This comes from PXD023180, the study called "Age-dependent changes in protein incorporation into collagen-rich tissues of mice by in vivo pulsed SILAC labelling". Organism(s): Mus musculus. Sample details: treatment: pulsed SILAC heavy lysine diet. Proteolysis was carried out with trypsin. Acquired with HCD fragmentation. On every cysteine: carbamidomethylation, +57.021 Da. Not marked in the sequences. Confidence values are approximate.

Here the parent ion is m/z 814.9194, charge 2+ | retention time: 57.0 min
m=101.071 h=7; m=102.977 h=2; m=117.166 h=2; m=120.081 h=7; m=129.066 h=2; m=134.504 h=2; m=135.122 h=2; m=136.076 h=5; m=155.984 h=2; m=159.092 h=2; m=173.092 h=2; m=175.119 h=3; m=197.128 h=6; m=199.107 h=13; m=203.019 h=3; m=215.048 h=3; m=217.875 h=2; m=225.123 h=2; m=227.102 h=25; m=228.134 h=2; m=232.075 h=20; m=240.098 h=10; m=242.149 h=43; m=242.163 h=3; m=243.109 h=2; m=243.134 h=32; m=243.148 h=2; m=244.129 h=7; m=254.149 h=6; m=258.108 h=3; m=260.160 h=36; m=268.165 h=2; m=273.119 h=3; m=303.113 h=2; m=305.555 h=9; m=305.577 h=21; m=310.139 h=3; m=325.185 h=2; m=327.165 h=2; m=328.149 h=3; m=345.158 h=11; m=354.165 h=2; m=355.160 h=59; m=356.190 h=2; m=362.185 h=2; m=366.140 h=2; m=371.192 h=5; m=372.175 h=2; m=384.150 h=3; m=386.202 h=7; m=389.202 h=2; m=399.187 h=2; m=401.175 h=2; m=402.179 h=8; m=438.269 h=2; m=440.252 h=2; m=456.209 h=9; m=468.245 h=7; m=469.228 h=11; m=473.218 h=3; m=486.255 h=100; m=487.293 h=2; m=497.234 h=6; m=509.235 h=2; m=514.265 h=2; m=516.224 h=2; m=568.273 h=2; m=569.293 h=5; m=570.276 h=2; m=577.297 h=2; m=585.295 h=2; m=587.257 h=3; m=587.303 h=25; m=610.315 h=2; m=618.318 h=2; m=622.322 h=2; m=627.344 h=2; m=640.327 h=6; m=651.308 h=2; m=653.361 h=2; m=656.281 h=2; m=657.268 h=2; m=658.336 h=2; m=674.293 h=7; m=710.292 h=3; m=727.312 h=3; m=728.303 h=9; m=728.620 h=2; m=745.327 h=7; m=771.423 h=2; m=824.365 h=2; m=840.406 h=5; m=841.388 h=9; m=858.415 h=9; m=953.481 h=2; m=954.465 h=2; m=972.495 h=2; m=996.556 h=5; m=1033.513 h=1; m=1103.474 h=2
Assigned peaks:
y_2 +QL 260.160
y_3 +E 389.202
y_4 +P 486.255
y_5 +T 587.303
y_6 +A 658.336
y_7 +I 771.423
b_2 +AC 232.075
b_3 +L 345.158
b_4 +Q 473.218
b_5 +N 587.257
b_6 +S 674.293
b_7 +A 745.327
b_8 +I 858.415
y_2-H2O 242.149
y_2-NH3 243.134
y_3-H2O 371.192
y_3-NH3 372.175
y_4-H2O 468.245
y_4-NH3 469.228
y_5-H2O 569.293
y_5-NH3 570.276
y_6-H2O 640.327
b_6-H2O 656.281
b_6-NH3 657.268
b_7-H2O 727.312
b_7-NH3 728.303
b_8-H2O 840.406
b_8-NH3 841.388
b_9-H2O 953.481
b_9-NH3 954.465
internal AT 173.092
internal TP 199.107
internal PE 227.102
internal EQ-H2O 240.098
internal QN 243.109
internal EQ 258.108
internal NSA 273.119
internal TPE-H2O 310.139
internal TPE 328.149
internal PEQ 355.160
internal LQN 356.190
internal NSAI 386.202
internal ATPE 399.187
internal QNSA 401.175
internal CLQ 402.179
internal TPEQ 456.209
internal CLQN 516.224
immonium Q 101.071
Rank 1: ACLQNSAIIATPEQL (confidence 99%)
Modifications: only the fixed ones
Cleavages seen: 12 of 14
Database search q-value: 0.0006
Taxon: Mus musculus
Neutral mass: 1627.824 Da
Cleavage: one end was not made by the enzyme
Order not fixed by the main ion series: A1-C2, Q14-L15